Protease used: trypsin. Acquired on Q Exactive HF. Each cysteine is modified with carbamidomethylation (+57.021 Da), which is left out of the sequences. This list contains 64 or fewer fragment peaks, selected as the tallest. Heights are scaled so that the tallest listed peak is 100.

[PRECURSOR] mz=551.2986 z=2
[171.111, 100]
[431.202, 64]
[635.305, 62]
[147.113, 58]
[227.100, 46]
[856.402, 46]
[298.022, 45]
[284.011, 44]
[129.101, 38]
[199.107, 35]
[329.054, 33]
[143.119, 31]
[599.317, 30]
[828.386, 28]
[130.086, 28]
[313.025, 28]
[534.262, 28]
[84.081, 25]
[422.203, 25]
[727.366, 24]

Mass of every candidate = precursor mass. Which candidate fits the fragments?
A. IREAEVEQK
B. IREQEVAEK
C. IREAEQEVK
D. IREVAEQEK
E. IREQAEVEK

C; IREAEQEVK. Matches (b and y ions) = 2 for A, 1 for B, 4 for C, 1 for D and 2 for E.

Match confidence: 0.99
Fragment ions:
- 147.113: y1 +K
- 599.317: b5
- 727.366: b6 +Q
- 856.402: b7 +E
- 129.101: y1-H2O
- 130.086: y1-NH3
- 84.081: imm(K-NH3)